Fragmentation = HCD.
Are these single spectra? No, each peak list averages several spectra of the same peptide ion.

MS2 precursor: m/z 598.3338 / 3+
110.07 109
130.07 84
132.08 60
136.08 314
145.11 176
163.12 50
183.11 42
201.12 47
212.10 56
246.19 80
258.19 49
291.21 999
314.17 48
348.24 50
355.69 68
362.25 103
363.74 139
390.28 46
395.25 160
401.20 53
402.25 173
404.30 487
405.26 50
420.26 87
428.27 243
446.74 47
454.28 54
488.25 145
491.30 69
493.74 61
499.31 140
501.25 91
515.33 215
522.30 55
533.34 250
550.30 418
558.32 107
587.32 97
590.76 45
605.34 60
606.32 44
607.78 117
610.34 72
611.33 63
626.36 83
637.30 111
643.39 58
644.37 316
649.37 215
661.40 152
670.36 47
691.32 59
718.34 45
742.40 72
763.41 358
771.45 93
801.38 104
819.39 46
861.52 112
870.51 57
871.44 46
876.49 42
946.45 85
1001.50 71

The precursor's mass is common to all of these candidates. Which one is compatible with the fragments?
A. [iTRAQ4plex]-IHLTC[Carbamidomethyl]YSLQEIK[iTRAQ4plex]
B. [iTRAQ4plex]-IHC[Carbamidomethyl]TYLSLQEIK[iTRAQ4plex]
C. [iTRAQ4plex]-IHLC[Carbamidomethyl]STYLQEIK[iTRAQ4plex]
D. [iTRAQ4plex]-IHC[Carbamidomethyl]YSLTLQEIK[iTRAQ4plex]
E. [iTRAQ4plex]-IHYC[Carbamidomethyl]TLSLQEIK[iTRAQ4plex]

E: [iTRAQ4plex]-IHYC[Carbamidomethyl]TLSLQEIK[iTRAQ4plex].

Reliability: 0.99
Explained peaks:
m/z 110.07: Imm-H
m/z 136.08: Imm-Y
m/z 145.11: cleaved tag
m/z 183.11: LS-H2O internal
m/z 201.12: LS internal
m/z 258.19: b1
m/z 291.21: y1
m/z 395.25: b2
m/z 401.20: b5-H2O++
m/z 404.30: y2
m/z 501.25: b7-H2O++
m/z 515.33: y3-H2O
m/z 533.34: y3
m/z 558.32: b3
m/z 643.39: y4-H2O
m/z 644.37: y4-NH3
m/z 661.40: y4
m/z 718.34: b4
m/z 801.38: b5-H2O
m/z 819.39: b5
m/z 861.52: y6
m/z 1001.50: b7-H2O